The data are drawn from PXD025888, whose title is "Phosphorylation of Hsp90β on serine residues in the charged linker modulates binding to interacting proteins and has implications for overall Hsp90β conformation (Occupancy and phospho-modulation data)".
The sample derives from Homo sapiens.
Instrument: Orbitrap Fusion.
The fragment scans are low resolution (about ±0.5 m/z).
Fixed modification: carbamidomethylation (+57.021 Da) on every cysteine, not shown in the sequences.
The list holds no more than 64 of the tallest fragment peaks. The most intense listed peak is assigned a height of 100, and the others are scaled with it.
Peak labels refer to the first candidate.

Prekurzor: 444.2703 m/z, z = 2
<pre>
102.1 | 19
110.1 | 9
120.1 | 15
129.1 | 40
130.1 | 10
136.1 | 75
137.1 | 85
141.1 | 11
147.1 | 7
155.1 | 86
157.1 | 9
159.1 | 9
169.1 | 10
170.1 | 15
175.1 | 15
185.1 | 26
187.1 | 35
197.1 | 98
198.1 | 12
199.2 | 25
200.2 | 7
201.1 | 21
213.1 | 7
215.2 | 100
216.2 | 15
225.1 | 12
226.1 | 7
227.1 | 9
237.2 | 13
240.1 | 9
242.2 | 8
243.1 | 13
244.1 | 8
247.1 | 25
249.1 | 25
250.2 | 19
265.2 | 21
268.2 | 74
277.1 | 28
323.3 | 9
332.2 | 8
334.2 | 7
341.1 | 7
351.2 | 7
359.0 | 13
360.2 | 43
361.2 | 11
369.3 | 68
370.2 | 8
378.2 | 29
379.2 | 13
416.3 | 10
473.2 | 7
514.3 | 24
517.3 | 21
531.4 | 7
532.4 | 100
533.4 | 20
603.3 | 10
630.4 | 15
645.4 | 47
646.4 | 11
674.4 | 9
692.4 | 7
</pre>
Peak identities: 155.1 (y1); 268.2 (y2); 369.3 (y3); 532.4 (y4); 645.4 (y5); 323.3 (y5²⁺); 243.1 (b2); 137.1 (y1-H2O); 351.2 (y3-H2O); 514.3 (y4-H2O); 225.1 (b2-H2O); 102.1 (a1); 215.2 (a2); 136.1 (imm Y); 370.2 (y3+i); 533.4 (y4+i); 646.4 (y5+i)
Candidate: EIIYTLK[+8.0142] (50%) / EILYTLK[+8.0142] (50%)
Leucine and isoleucine cannot be told apart here.
Observed mass: 886.526 Da